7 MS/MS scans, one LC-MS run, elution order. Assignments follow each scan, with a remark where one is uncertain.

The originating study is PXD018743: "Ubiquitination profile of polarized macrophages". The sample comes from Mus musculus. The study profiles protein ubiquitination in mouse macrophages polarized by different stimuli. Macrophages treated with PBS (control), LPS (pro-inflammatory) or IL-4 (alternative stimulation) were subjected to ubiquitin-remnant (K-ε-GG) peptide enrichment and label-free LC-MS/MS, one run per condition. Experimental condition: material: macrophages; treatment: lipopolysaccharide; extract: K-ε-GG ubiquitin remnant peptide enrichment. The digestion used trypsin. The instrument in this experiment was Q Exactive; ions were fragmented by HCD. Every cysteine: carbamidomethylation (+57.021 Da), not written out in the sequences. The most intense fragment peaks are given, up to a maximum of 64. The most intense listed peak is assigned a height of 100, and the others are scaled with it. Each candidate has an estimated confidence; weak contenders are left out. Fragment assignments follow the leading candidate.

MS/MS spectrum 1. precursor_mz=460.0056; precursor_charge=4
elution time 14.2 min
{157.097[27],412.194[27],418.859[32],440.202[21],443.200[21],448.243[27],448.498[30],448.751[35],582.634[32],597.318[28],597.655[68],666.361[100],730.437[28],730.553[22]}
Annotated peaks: no assignments
Possible identities: no peptide assigned
Neutral mass: 1835.993 Da

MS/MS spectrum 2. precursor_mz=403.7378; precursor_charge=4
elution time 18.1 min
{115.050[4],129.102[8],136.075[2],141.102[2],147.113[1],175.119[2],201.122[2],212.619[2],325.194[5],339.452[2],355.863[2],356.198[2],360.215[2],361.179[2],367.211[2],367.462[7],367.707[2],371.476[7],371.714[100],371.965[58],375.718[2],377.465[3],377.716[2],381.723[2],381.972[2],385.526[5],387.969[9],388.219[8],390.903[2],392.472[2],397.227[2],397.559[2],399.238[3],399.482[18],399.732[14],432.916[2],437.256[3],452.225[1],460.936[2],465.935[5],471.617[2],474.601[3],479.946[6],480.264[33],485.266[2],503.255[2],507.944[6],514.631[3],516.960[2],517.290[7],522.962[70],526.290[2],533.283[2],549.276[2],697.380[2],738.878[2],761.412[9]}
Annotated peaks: no assignments
Possible identities: unidentified
Neutral mass: 1610.922 Da

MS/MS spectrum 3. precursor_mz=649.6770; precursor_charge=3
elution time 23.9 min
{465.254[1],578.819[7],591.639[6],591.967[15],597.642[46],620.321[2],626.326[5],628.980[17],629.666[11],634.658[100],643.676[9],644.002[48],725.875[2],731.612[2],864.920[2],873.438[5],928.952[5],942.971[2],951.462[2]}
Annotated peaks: no assignments
Possible identities: no reliable match
Neutral mass: 1946.009 Da

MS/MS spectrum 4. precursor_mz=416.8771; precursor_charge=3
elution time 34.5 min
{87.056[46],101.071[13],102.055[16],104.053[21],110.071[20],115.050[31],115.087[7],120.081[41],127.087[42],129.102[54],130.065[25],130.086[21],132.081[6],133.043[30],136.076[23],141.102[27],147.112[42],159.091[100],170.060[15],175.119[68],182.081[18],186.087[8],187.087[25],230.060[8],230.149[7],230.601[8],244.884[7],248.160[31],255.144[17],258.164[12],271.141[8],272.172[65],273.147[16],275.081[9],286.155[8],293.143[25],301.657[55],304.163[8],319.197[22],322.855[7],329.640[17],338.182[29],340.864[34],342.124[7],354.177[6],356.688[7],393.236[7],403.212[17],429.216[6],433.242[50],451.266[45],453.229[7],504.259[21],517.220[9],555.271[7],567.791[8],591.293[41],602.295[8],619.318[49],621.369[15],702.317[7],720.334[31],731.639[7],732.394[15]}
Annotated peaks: no assignments
Possible identities: no reliable match
Neutral mass: 1247.609 Da

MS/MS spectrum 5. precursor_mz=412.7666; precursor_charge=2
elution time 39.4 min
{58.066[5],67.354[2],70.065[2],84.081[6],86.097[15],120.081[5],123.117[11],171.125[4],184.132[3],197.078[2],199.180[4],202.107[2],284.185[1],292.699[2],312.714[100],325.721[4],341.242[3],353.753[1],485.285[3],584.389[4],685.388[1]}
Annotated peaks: no assignments
Possible identities: unknown
Neutral mass: 823.519 Da

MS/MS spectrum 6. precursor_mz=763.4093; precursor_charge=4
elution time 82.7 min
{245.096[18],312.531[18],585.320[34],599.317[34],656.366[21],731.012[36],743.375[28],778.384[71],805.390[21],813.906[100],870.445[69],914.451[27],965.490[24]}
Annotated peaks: no assignments
Possible identities: unknown
Neutral mass: 3049.608 Da

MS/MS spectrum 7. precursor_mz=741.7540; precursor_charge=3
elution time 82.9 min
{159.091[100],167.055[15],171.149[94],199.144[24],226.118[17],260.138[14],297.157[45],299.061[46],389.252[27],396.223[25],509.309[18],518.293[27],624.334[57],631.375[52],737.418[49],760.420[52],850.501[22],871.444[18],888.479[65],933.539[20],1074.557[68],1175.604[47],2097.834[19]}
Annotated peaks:
y2	389.252
y3	518.293
y4	631.375
y5	760.420
y6	888.479
y7	1074.557
y8	1175.604
b2	199.144
y6-NH3	871.444
a2	171.149
internal-PQ	226.118
internal-PQA	297.157
internal-VPQA	396.223
internal-PQAVL	509.309
internal-PQAVLD	624.334
W immonium	159.091
Possible identities:
1. VVPQAVLDLLTWQELEK[GG]K (0.90)
Molecular formula: C102H167N25O30 | Matched intensity: 80% | Protein: E3 ubiquitin-protein ligase HECTD3 (Hectd3, Q3U487) | Residues: 725-742 | Neutral mass: 2222.240 Da